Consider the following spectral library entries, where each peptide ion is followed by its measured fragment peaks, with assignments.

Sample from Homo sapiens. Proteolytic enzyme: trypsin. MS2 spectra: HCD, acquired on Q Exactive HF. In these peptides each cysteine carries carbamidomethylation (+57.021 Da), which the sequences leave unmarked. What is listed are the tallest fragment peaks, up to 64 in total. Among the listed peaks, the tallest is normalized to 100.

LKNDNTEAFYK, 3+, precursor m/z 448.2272
- mz = 668.331, relInt = 4, annotation = b(6)-H2O
- mz = 657.327, relInt = 17, annotation = y(5)
- mz = 639.315, relInt = 8, annotation = y(5)-H2O
- mz = 619.367, relInt = 6
- mz = 615.292, relInt = 4, annotation = y(10)^2
- mz = 606.781, relInt = 5, annotation = y(10)-NH3^2
- mz = 585.300, relInt = 4, annotation = b(5)
- mz = 568.272, relInt = 4, annotation = b(5)-NH3
- mz = 528.282, relInt = 44, annotation = y(4)
- mz = 522.776, relInt = 6
- mz = 472.216, relInt = 4, annotation = int(KNDN)
- mz = 471.255, relInt = 7, annotation = b(4)
- mz = 457.245, relInt = 20, annotation = y(3)
- mz = 455.188, relInt = 4
- mz = 432.087, relInt = 13
- mz = 430.089, relInt = 6
- mz = 415.035, relInt = 5
- mz = 385.688, relInt = 4
- mz = 363.022, relInt = 13
- mz = 362.026, relInt = 100
- mz = 361.026, relInt = 48
- mz = 360.029, relInt = 34
- mz = 359.028, relInt = 9
- mz = 348.154, relInt = 8, annotation = int(EAF)
- mz = 344.016, relInt = 17
- mz = 343.015, relInt = 7
- mz = 342.019, relInt = 5
- mz = 340.160, relInt = 4
- mz = 329.952, relInt = 6
- mz = 328.950, relInt = 5
- mz = 315.688, relInt = 5
- mz = 312.161, relInt = 4
- mz = 310.174, relInt = 40, annotation = y(2)
- mz = 304.016, relInt = 6
- mz = 292.166, relInt = 6, annotation = y(2)-H2O
- mz = 283.144, relInt = 7
- mz = 265.960, relInt = 6
- mz = 249.159, relInt = 6
- mz = 246.181, relInt = 4
- mz = 242.187, relInt = 7, annotation = b(2)
- mz = 231.097, relInt = 4
- mz = 230.077, relInt = 7
- mz = 226.043, relInt = 4
- mz = 225.043, relInt = 4
- mz = 224.064, relInt = 5
- mz = 223.063, relInt = 5
- mz = 219.113, relInt = 9
- mz = 210.025, relInt = 4
- mz = 201.087, relInt = 8
- mz = 191.118, relInt = 7
- mz = 178.053, relInt = 4
- mz = 175.119, relInt = 5
- mz = 173.092, relInt = 11
- mz = 169.052, relInt = 4
- mz = 167.055, relInt = 7
- mz = 155.081, relInt = 4
- mz = 151.042, relInt = 7
- mz = 150.044, relInt = 5
- mz = 149.045, relInt = 12
- mz = 147.113, relInt = 36, annotation = y(1)
- mz = 136.076, relInt = 69, annotation = immonium Y
- mz = 130.086, relInt = 24, annotation = y(1)-NH3
- mz = 129.102, relInt = 69, annotation = y(1)-H2O
- mz = 120.081, relInt = 39, annotation = immonium F
Chance of being right: 99%

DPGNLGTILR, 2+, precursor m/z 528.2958
- mz = 843.504, relInt = 33, annotation = y(8)
- mz = 826.480, relInt = 10, annotation = y(8)-NH3
- mz = 812.421, relInt = 18
- mz = 811.417, relInt = 8
- mz = 809.452, relInt = 11
- mz = 786.483, relInt = 19, annotation = y(7)
- mz = 778.249, relInt = 9
- mz = 737.359, relInt = 7
- mz = 672.440, relInt = 29, annotation = y(6)
- mz = 648.355, relInt = 49
- mz = 647.352, relInt = 23
- mz = 600.277, relInt = 11
- mz = 559.356, relInt = 69, annotation = y(5)
- mz = 551.301, relInt = 8
- mz = 511.273, relInt = 8
- mz = 502.333, relInt = 10, annotation = y(4)
- mz = 497.236, relInt = 6, annotation = b(5)
- mz = 482.765, relInt = 7
- mz = 470.782, relInt = 13, annotation = y(9)^2
- mz = 462.270, relInt = 7, annotation = y(9)-NH3^2
- mz = 451.231, relInt = 9
- mz = 399.200, relInt = 7
- mz = 393.969, relInt = 14
- mz = 384.152, relInt = 16, annotation = b(4)
- mz = 382.209, relInt = 6, annotation = int(PGNL)
- mz = 351.960, relInt = 14
- mz = 339.131, relInt = 7
- mz = 324.681, relInt = 16
- mz = 322.188, relInt = 14
- mz = 304.021, relInt = 7
- mz = 288.203, relInt = 10, annotation = y(2)
- mz = 270.109, relInt = 13, annotation = b(3)
- mz = 269.125, relInt = 12, annotation = int(PGN)
- mz = 265.155, relInt = 9
- mz = 263.139, relInt = 18
- mz = 252.098, relInt = 8, annotation = b(3)-H2O
- mz = 249.160, relInt = 10
- mz = 243.134, relInt = 17
- mz = 235.144, relInt = 16
- mz = 225.124, relInt = 7
- mz = 220.926, relInt = 9
- mz = 215.139, relInt = 39
- mz = 213.087, relInt = 19, annotation = b(2)
- mz = 210.025, relInt = 23
- mz = 205.545, relInt = 12
- mz = 201.124, relInt = 6
- mz = 197.129, relInt = 20
- mz = 185.165, relInt = 9
- mz = 185.092, relInt = 33, annotation = a(2)
- mz = 183.149, relInt = 8
- mz = 178.053, relInt = 19
- mz = 175.119, relInt = 42, annotation = y(1)
- mz = 169.134, relInt = 13
- mz = 166.087, relInt = 7
- mz = 160.043, relInt = 6
- mz = 159.092, relInt = 9
- mz = 158.093, relInt = 7, annotation = y(1)-NH3
- mz = 155.082, relInt = 8
- mz = 147.113, relInt = 15
- mz = 136.076, relInt = 100
- mz = 130.086, relInt = 12
- mz = 130.065, relInt = 12
- mz = 129.102, relInt = 31
- mz = 120.081, relInt = 46
Chance of being right: 99%

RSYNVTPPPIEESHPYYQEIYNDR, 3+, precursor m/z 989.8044
- mz = 1607.788, relInt = 9, annotation = b(14)
- mz = 1470.724, relInt = 25, annotation = b(13)
- mz = 1452.716, relInt = 11, annotation = b(13)-H2O
- mz = 1442.717, relInt = 7, annotation = a(13)
- mz = 1440.702, relInt = 6
- mz = 1383.686, relInt = 12, annotation = b(12)
- mz = 1360.616, relInt = 100, annotation = y(10)
- mz = 1324.593, relInt = 8
- mz = 1263.561, relInt = 7, annotation = y(9)
- mz = 1260.593, relInt = 6
- mz = 1254.643, relInt = 8, annotation = b(11)
- mz = 1201.575, relInt = 6
- mz = 1144.530, relInt = 9, annotation = b(19)^2
- mz = 1125.601, relInt = 7, annotation = b(10)
- mz = 1124.014, relInt = 11, annotation = y(18)^2
- mz = 1100.495, relInt = 13, annotation = y(8)
- mz = 1080.509, relInt = 7
- mz = 984.134, relInt = 17, annotation = p-NH3^3
- mz = 983.794, relInt = 7, annotation = p-H2O^3
- mz = 980.453, relInt = 11
- mz = 972.087, relInt = 9
- mz = 960.378, relInt = 8
- mz = 959.378, relInt = 6
- mz = 957.457, relInt = 72
- mz = 948.954, relInt = 9
- mz = 948.453, relInt = 7
- mz = 937.435, relInt = 8, annotation = y(7)
- mz = 934.452, relInt = 7, annotation = b(16)^2
- mz = 932.788, relInt = 6
- mz = 924.502, relInt = 7
- mz = 918.402, relInt = 6
- mz = 911.122, relInt = 6
- mz = 907.922, relInt = 7
- mz = 859.426, relInt = 6
- mz = 809.375, relInt = 11, annotation = y(6)
- mz = 804.395, relInt = 13, annotation = b(14)^2
- mz = 803.411, relInt = 8
- mz = 795.891, relInt = 13, annotation = b(14)-H2O^2 13C
- mz = 795.390, relInt = 12, annotation = b(14)-H2O^2
- mz = 790.395, relInt = 12
- mz = 749.341, relInt = 7, annotation = y(11)^2
- mz = 738.337, relInt = 8
- mz = 721.362, relInt = 39, annotation = b(6)
- mz = 680.811, relInt = 15, annotation = y(10)^2
- mz = 680.334, relInt = 7, annotation = y(5)
- mz = 654.323, relInt = 12
- mz = 620.316, relInt = 8, annotation = b(5)
- mz = 538.218, relInt = 7
- mz = 503.249, relInt = 6
- mz = 489.252, relInt = 10
- mz = 488.250, relInt = 7
- mz = 389.181, relInt = 15
- mz = 304.014, relInt = 9
- mz = 261.123, relInt = 11, annotation = b(4)^2
- mz = 233.128, relInt = 10
- mz = 225.098, relInt = 9, annotation = int(SH)
- mz = 210.025, relInt = 40
- mz = 205.893, relInt = 11
- mz = 178.053, relInt = 24
- mz = 175.119, relInt = 19, annotation = y(1)
- mz = 147.113, relInt = 9
- mz = 136.075, relInt = 8, annotation = immonium Y
- mz = 130.086, relInt = 7
- mz = 129.102, relInt = 13
Chance of being right: 99%

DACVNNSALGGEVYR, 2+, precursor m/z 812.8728
- mz = 1278.644, relInt = 11, annotation = y(12)
- mz = 1261.620, relInt = 5, annotation = y(12)-NH3
- mz = 1179.576, relInt = 39, annotation = y(11)
- mz = 1162.555, relInt = 12, annotation = y(11)-NH3
- mz = 1065.535, relInt = 15, annotation = y(10)
- mz = 951.492, relInt = 22, annotation = y(9)
- mz = 886.471, relInt = 5
- mz = 871.435, relInt = 7
- mz = 864.457, relInt = 21, annotation = y(8)
- mz = 796.466, relInt = 18
- mz = 795.488, relInt = 16
- mz = 793.420, relInt = 24, annotation = y(7)
- mz = 716.333, relInt = 7
- mz = 680.336, relInt = 43, annotation = y(6)
- mz = 623.316, relInt = 7, annotation = y(5)
- mz = 599.320, relInt = 5
- mz = 515.330, relInt = 32
- mz = 513.887, relInt = 5
- mz = 484.215, relInt = 5
- mz = 468.281, relInt = 6
- mz = 437.251, relInt = 8, annotation = y(3)
- mz = 410.205, relInt = 5
- mz = 399.039, relInt = 4
- mz = 383.068, relInt = 6
- mz = 355.162, relInt = 11
- mz = 347.102, relInt = 35, annotation = b(3)
- mz = 340.187, relInt = 9
- mz = 338.182, relInt = 12, annotation = y(2)
- mz = 304.026, relInt = 10
- mz = 304.002, relInt = 11
- mz = 272.172, relInt = 6
- mz = 265.961, relInt = 5
- mz = 262.139, relInt = 8
- mz = 256.093, relInt = 23
- mz = 244.166, relInt = 5
- mz = 239.114, relInt = 5
- mz = 237.134, relInt = 14
- mz = 235.119, relInt = 5
- mz = 232.112, relInt = 12
- mz = 232.075, relInt = 5
- mz = 220.108, relInt = 5
- mz = 218.150, relInt = 7
- mz = 212.041, relInt = 5
- mz = 212.021, relInt = 14
- mz = 210.025, relInt = 100
- mz = 204.098, relInt = 7
- mz = 200.103, relInt = 9
- mz = 187.072, relInt = 10, annotation = b(2)
- mz = 186.087, relInt = 4
- mz = 185.165, relInt = 12
- mz = 178.053, relInt = 40
- mz = 177.066, relInt = 13
- mz = 175.119, relInt = 31, annotation = y(1)
- mz = 166.061, relInt = 8
- mz = 160.043, relInt = 7
- mz = 159.077, relInt = 5, annotation = a(2)
- mz = 157.133, relInt = 5
- mz = 147.113, relInt = 18
- mz = 143.081, relInt = 8
- mz = 136.076, relInt = 16, annotation = immonium Y
- mz = 133.043, relInt = 39, annotation = immonium C(cam)
- mz = 130.086, relInt = 14
- mz = 129.102, relInt = 35
- mz = 120.081, relInt = 33
Chance of being right: 99%